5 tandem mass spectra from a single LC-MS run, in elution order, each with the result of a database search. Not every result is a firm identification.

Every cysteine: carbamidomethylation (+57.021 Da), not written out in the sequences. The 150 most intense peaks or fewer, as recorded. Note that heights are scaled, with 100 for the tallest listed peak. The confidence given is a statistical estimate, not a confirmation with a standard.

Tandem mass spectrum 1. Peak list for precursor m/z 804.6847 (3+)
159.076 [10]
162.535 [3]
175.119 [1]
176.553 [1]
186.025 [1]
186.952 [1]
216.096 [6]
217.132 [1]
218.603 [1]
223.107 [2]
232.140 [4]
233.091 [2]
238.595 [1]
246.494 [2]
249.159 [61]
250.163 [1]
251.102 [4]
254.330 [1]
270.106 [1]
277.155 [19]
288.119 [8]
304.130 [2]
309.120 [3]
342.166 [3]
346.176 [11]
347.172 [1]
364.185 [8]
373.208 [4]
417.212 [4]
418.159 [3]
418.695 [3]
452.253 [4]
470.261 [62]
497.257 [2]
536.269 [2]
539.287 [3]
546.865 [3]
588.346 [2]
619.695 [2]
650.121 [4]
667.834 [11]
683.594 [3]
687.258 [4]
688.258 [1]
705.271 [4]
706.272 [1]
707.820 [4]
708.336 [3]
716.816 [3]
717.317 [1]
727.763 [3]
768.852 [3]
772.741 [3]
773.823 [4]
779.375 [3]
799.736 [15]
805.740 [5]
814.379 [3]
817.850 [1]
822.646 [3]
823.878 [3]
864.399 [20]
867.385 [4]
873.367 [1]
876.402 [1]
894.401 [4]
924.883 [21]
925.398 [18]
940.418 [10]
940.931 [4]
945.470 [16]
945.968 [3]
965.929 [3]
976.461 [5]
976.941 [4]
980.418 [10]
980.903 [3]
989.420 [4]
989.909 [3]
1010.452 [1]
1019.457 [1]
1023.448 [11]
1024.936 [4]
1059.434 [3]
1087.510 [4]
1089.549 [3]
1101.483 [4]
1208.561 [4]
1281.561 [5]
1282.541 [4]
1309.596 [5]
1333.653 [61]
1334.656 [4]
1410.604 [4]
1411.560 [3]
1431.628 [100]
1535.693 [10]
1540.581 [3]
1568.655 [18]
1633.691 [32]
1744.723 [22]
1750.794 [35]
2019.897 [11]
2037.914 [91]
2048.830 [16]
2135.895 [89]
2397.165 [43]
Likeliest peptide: LYSAESQSDPFSSGRYS[+79.9663]PPEK (prob. 85%) / LYSAESQSDPFS[+79.9663]SGRYSPPEK (prob. 5%) / LYSAESQSDPFSS[+79.9663]GRYSPPEK (prob. 5%)
Annotated peaks, taking the likeliest candidate: SA internal at 159.076, SQ internal at 216.096, YS-CO internal at 223.107, YS-H2O internal at 233.091, a2 at 249.159, a2 isotope at 250.163, YS internal at 251.102, SAE-H2O internal at 270.106, b2 at 277.155, SAE internal at 288.119, b3-H2O at 346.176, b3 at 364.185, y3 at 373.208, b4-H2O at 417.212, SQSD internal at 418.159, y4-H2O at 452.253, y4 at 470.261, y5-H3PO4 at 539.287, y13++ at 773.823, y16++ at 924.883, y17-H3PO4++ at 940.418, y17-H2O++ at 980.418, y17-NH3++ at 980.903, y17++ at 989.420, y19-H3PO4++ at 1019.457, y18++ at 1024.936, y19-H2O++ at 1059.434, y10-H3PO4 at 1089.549, y12-H3PO4 at 1333.653, y12-H3PO4 isotope at 1334.656, y12 at 1431.628, y14-H3PO4 at 1535.693, y14 at 1633.691, y15-NH3 at 1744.723, y16-H3PO4 at 1750.794, y19-H3PO4 at 2037.914, y18 at 2048.830, y19 at 2135.895

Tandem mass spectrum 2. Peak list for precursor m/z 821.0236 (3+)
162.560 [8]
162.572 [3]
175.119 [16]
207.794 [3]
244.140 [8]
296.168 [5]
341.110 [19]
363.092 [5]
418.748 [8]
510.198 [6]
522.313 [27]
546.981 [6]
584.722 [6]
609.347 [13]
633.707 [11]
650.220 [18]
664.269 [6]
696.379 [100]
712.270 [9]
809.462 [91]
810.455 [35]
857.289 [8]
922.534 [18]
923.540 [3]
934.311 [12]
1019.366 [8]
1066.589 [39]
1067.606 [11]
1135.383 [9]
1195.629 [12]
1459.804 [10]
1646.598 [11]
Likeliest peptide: RSS[+79.9663]AGS[+79.9663]LDSNMEGSIISSPHIR (prob. 55%) / RS[+79.9663]S[+79.9663]AGSLDSNMEGSIISSPHIR (prob. 15%) / RS[+79.9663]SAGS[+79.9663]LDSNMEGSIISSPHIR (prob. 15%) / RSS[+79.9663]AGSLDS[+79.9663]NMEGSIISSPHIR (prob. 5%)
Annotated peaks, taking the likeliest candidate: y1 at 175.119, b2 at 244.140, y5-H2O++ at 296.168, y4 at 522.313, b11-H3PO4++ at 584.722, y5 at 609.347, b11++ at 633.707, y6 at 696.379, y7 at 809.462, y8 at 922.534, y8 isotope at 923.540, b8 at 934.311, y10 at 1066.589, b10 at 1135.383, y11 at 1195.629

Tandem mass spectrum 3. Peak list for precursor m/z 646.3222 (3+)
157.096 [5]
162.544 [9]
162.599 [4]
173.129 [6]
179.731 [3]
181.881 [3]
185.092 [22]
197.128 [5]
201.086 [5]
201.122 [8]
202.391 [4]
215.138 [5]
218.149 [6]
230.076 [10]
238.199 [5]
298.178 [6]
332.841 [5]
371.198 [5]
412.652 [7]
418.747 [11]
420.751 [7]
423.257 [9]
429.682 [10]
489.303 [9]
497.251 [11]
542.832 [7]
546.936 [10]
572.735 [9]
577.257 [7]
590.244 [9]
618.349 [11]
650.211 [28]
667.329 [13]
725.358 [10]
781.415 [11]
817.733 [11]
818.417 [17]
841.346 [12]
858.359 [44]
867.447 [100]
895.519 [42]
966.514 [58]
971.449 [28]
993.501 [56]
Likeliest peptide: NDENKQEIVSLEDYIK (prob. 90%)
Annotated peaks: SL-CO internal at 173.129, SL internal at 201.122, b2 at 230.076, y3 at 423.257, b7++ at 429.682, y5 at 667.329, y13-NH3++ at 781.415, b7 at 858.359, y7 at 867.447, y8 at 966.514, b8 at 971.449

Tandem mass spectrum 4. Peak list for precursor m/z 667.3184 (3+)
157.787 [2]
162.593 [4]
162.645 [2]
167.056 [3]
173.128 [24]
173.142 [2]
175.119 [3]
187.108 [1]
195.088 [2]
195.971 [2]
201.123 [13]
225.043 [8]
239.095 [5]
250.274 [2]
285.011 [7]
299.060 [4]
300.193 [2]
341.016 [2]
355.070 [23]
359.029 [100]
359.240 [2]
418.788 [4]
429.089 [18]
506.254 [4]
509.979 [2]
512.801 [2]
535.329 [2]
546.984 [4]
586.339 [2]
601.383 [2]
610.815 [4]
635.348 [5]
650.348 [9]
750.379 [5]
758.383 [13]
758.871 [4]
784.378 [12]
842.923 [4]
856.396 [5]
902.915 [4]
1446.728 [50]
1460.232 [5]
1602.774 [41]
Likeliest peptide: SLVSS[+79.9663]PEDLNKDFEALR (prob. 98%)
Annotated peaks: a2 at 173.128, y1 at 175.119, b2 at 201.123, b3 at 300.193, y3 at 359.240, y10++ at 610.815, y5 at 635.348, y6 at 750.379, y13-H3PO4++ at 758.383, y12 at 1446.728, y14-H3PO4 at 1602.774

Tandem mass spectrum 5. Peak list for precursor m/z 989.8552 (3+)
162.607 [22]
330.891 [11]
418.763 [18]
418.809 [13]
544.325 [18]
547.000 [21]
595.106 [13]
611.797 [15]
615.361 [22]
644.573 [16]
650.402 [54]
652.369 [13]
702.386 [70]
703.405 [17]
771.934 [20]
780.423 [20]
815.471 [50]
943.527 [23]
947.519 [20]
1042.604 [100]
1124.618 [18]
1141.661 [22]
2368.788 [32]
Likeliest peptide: GQNVTLDAILQNATSDNAVVQLSAVQAAR (prob. 90%)
Annotated peaks: y5 at 544.325, y6 at 615.361, y7 at 702.386, y8 at 815.471, y9 at 943.527, y10 at 1042.604, y11-NH3 at 1124.618, y11 at 1141.661

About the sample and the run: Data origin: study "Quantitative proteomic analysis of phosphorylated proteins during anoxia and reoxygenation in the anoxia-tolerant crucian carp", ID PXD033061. The sample analysed here came from Carassius carassius. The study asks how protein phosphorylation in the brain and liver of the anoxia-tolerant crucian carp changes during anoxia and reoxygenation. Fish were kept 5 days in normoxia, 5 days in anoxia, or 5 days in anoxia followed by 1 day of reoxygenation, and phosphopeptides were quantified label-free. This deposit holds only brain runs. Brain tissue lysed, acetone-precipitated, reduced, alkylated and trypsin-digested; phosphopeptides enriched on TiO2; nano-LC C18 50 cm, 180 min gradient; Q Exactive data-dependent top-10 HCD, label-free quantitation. Recorded for this sample: material: brain; extract: phosphopeptides (TiO2 enrichment). Protein cleavage by trypsin. Which instrument? Q Exactive.